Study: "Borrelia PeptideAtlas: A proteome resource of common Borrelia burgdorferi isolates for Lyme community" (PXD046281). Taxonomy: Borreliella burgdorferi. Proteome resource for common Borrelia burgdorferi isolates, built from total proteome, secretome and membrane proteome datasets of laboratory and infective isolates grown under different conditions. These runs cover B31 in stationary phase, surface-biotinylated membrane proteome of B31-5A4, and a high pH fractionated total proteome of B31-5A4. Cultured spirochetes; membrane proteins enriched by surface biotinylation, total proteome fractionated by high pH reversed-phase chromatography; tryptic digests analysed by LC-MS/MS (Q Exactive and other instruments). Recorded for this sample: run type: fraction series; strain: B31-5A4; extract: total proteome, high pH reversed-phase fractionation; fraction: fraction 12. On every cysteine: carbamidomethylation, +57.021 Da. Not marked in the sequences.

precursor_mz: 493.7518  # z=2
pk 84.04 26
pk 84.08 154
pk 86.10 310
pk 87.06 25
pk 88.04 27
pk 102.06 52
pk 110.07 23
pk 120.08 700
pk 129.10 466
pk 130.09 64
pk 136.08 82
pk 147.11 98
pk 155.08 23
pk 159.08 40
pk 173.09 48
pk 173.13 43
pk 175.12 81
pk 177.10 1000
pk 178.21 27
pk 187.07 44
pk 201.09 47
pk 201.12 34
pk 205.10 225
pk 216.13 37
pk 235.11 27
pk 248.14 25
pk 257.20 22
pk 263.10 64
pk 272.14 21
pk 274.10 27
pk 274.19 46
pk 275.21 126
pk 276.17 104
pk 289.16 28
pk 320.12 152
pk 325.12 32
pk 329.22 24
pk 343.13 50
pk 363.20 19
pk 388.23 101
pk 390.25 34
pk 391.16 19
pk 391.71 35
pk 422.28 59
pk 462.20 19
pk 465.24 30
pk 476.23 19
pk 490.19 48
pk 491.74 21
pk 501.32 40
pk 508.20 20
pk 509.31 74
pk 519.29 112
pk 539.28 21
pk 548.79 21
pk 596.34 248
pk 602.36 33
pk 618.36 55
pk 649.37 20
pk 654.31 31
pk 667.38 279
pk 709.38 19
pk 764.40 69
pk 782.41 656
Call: no peptide assigned
Observed mass: 985.489 Da